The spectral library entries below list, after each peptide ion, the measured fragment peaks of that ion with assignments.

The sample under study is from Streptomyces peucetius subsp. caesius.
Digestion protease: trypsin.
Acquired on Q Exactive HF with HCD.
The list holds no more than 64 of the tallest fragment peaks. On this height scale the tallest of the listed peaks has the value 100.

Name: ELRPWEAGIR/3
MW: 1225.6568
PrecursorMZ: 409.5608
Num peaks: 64
86.097 51 imm L/I
102.055 43 a1+
112.087 15 imm R-NH3
115.087 13
116.070 8
120.081 44
129.102 30
130.065 69
130.086 15
136.076 9
143.118 16
147.113 21
157.097 31
158.092 20 y1-NH3+
159.092 21 imm W
167.082 21
175.119 65 y1+
177.102 11
180.080 7
185.093 25
187.145 7
197.129 16
215.140 9 a2+
218.149 15
219.114 7
224.178 18
224.205 11
266.150 13
271.177 8 y2-NH3+
282.182 7
284.162 9
286.175 9
288.202 11 y2+
301.493 7
301.526 11
310.184 8
318.685 79
328.197 9 y3-NH3+
345.225 56 y3+
353.230 9
357.213 14
365.219 20
381.224 44 b3-H2O+
399.237 12 b3+
416.261 100 y4+
416.316 8
436.258 27
478.281 14 b4-H2O+
492.770 7 y8++
495.303 8
527.294 20 y5-H2O+
535.322 16
545.309 24 y5+
602.342 8
603.358 8
629.408 8
634.392 23
636.356 30
664.354 42 b5-H2O+
703.400 10
721.425 42
765.403 12
793.400 14 b6-H2O+
825.528 11
P(correct): 99%

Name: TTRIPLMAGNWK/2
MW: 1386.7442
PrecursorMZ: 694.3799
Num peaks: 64
101.071 4
110.071 5
120.081 9
129.102 100 y1-H2O+
130.087 22 y1-NH3+
132.081 4
136.076 18
143.118 8
147.113 29 y1+
157.097 4
159.092 49 imm W
171.113 8
175.120 13
225.099 4
242.187 6
249.159 6
260.197 5
261.160 5
288.170 5
298.154 4
304.162 4
316.166 4 y2-NH3+
317.218 15
333.192 14 y2+
335.174 5
342.178 5 b3-NH3+
359.205 15 b3+
436.217 7
438.269 4
472.289 7 b4+
487.327 6
504.256 5 y4+
559.814 13
561.338 4
566.341 4
575.294 6 y5+
584.378 30
644.866 5
676.364 4
682.425 7 b6+
685.376 4 prec-H2O++
691.352 7
712.433 5
785.466 4 a7+
804.431 9
813.466 10 b7+
827.461 12
856.502 5 a8+
884.503 7 b8+
916.473 9 y8+
917.465 4
941.523 11 b9+
958.523 4
972.515 4
976.486 4
990.527 29
1011.545 4
1027.574 6 a10+
1029.555 4 y9+
1055.568 30 b10+
1104.545 6
1118.614 10
1213.650 10
1241.665 4
P(correct): 99%

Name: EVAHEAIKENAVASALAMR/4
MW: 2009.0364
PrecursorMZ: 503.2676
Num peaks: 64
141.066 11 internal AS-H2O
143.118 15
155.118 16
157.134 12 internal AI-CO
158.093 21 y1-NH3+
159.077 20 internal AS
175.090 10
175.119 67 y1+
176.107 9
183.112 11
183.148 9
185.129 11 internal AI
185.166 31
187.107 14
193.097 20
200.139 50
201.124 17 a2+
204.134 12
213.160 23
221.128 100
249.123 24
249.159 11
251.150 9
261.157 21
289.132 13 y2-NH3+
301.501 13
306.163 28 y2+
360.171 11 y3-NH3+
366.195 19
374.240 15
377.196 96 y3+
382.191 13
391.208 13
405.216 10
419.204 10 b4-H2O+
426.199 15
441.285 10
443.226 9 internal KENA
490.282 65 y4+
511.297 12
512.302 13
535.768 9
548.248 15 b5-H2O+
561.319 26 y5+
566.260 14 b5+
587.791 10 b11-H2O++
619.282 20 b6-H2O+
634.330 12
637.291 21 b6+
643.338 21
648.350 38 y6+
661.864 17
692.369 11
693.380 16
717.419 9
719.384 42 y7+
731.392 26
732.368 25 b7-H2O+
750.382 32 b7+
751.375 12
755.417 16
756.429 46
779.432 26
792.450 29
P(correct): 99%

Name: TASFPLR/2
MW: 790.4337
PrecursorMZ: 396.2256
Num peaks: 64
56.050 6
60.045 4 imm S
70.066 11 imm P
72.081 25
74.061 30 a1+
84.045 7
84.082 8
86.097 25 imm L/I
98.097 4
100.076 3
101.071 26
102.055 3
110.072 8
112.087 2 imm R-NH3
120.081 18 imm F
127.087 3
129.103 12
130.087 6
136.076 6
145.097 100 a2+
147.113 17
155.082 2 b2-H2O+
157.133 3
158.093 4 y1-NH3+
159.076 3 internal AS
159.113 10
166.061 3
169.133 5
173.092 35 b2+
175.119 25 y1+
183.149 4 internal PL-CO
187.107 2
187.145 2
189.102 4
193.132 7
201.123 2
207.113 10 internal SF-CO
211.144 4 internal PL
214.156 2
215.139 3
216.134 3
223.107 3
234.121 2
234.145 17
235.108 2 internal SF
242.114 7 b3-H2O+
251.103 2
251.151 4
260.124 3 b3+
267.109 2
267.148 4
271.176 3 y2-NH3+
288.203 10 y2+
301.527 3
350.221 2
361.189 2
368.230 13 y3-NH3+
379.196 2
385.256 36 y3+
416.702 4
532.323 9 y4+
604.386 2
619.357 26 y5+
690.391 3 y6+
P(correct): 99%

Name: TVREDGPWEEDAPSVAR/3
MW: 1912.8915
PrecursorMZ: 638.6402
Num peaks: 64
132.081 7
136.076 13
141.102 10 internal AP-CO
143.118 13 internal VA-CO
158.092 7 y1-NH3+
159.092 13 imm W
167.082 6 internal PS-H2O
169.098 6 internal AP
171.113 5 internal VA
173.129 27 a2+
175.119 40 y1+
185.092 6 internal PS
201.123 10 b2+
207.114 5
213.087 5
218.150 7
231.097 5 internal EE-CO
235.108 7
241.083 14 internal EE-H2O
246.157 9 y2+
259.091 5 internal EE
265.158 19 y5++
266.151 6
301.503 10
345.222 8 y3+
356.108 9
378.185 5 b7++
401.181 5
428.246 7
432.257 22 y4+
457.231 14
462.219 5 b8-H2O++
486.265 5 b4+
512.283 10 y5-NH3+
529.310 100 y5+
536.245 5
583.295 5
588.798 13
600.249 5
600.347 64 y6+
601.277 27
602.296 6
610.379 7
618.347 6
640.295 12 b6-H2O+
658.316 44 b6+
707.382 5
715.372 38 y7+
755.365 5 b7+
826.400 7 y8-H2O+
844.419 26 y8+
913.448 17 a8+
941.442 38 b8+
955.444 5 y9-H2O+
973.449 17 y9+
974.466 11
1007.488 5
1008.502 10
1042.501 6
1070.485 13 b9+
1078.524 5
1079.540 15
1116.589 10
1314.541 9 b11+
P(correct): 99%